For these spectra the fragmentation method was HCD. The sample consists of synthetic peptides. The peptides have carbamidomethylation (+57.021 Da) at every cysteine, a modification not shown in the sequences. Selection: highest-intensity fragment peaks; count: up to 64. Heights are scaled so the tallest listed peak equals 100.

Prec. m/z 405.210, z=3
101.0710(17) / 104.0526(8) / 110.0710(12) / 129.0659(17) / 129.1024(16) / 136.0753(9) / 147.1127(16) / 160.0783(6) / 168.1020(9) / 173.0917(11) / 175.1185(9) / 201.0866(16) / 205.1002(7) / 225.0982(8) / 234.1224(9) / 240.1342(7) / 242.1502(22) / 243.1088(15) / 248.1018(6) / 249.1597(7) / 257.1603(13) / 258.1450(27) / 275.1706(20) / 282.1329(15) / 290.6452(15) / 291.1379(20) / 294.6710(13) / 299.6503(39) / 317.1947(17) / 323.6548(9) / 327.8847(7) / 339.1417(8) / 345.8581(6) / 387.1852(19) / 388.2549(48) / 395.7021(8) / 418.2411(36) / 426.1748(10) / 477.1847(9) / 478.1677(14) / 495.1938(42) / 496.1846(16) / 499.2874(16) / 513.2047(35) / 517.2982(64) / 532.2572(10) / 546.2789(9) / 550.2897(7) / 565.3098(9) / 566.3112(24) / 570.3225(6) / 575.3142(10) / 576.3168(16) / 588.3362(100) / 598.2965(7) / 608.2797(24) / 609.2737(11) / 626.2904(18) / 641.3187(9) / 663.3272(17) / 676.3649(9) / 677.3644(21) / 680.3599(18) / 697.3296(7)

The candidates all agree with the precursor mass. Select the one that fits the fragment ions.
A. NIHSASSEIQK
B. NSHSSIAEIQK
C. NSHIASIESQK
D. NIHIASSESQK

Choose B, NSHSSIAEIQK. The matched b and y ions number 6 for A, 12 for B, 4 for C and 3 for D.

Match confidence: secure
Peaks accounted for: 147.1127 y1+, 275.1706 y2+, 388.2549 y3+, 517.2982 y4+, 588.3362 y5+, 294.6710 y5++, 550.2897 y10++, 339.1417 b3+, 426.1748 b4+, 513.2047 b5+, 626.2904 b6+, 697.3296 b7+, 129.1024 y1-H2O+, 257.1603 y2-H2O+, 258.1450 y2-NH3+, 499.2874 y4-H2O+, 570.3225 y5-H2O+, 495.1938 b5-H2O+, 496.1846 b5-NH3+, 248.1018 b5-H2O++, 608.2797 b6-H2O+, 598.2965 a6+, 173.0917 internal-AE-CO, 201.0866 internal-AE, 225.0982 internal-SH, 242.1502 internal-IQ, 101.0710 imm. Q, 110.0710 imm. H